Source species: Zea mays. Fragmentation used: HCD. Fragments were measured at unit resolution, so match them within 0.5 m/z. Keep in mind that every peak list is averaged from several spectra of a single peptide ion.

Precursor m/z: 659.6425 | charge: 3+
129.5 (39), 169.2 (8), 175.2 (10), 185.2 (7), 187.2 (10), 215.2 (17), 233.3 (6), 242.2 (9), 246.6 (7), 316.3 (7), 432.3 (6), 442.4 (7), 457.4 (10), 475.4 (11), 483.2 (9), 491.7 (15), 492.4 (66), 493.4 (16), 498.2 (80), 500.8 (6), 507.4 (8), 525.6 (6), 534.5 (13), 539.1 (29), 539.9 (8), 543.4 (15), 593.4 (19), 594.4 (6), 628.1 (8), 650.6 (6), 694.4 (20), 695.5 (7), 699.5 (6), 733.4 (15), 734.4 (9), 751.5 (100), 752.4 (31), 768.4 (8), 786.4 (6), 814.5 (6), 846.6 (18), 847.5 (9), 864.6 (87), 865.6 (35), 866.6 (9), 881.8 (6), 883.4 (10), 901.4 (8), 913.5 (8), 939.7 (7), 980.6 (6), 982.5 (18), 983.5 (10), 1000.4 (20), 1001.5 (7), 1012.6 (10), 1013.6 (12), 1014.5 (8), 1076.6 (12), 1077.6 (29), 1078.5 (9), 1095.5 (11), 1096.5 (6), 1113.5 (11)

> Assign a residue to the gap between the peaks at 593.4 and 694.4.
The step is 101.0; threonine (T) has residue mass 101.0 and matches it.

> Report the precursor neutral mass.
Neutral mass = 3 × (m/z − 1.00728) = 1975.906 Da.

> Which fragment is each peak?
175.2	y1+
492.4	y4+
246.6	y4++
593.4	y5+
694.4	y6+
751.5	y7+
864.6	y8+
939.7	y17++
215.2	b2+
913.5	b8+
457.4	b8++
1000.4	b9+
500.8	b9++
1113.5	b10+
475.4	y4-NH3+
733.4	y7-H2O+
498.2	b5-NH3+
982.5	b9-H2O+
1095.5	b10-H2O+
187.2	a2+
846.6	y15++ or y8-H2O+
493.4	y4+ isotope
594.4	y5+ isotope
695.5	y6+ isotope
752.4	y7+ isotope
865.6	y8+ isotope
983.5	b9-H2O+ isotope
1001.5	b9+ isotope

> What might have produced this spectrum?
VDADNHNM[+15.9949]SILGTTPYGR
Certainty: almost certain, 99%

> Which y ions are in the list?
y1, y4, y5, y6, y7, y8 and y17.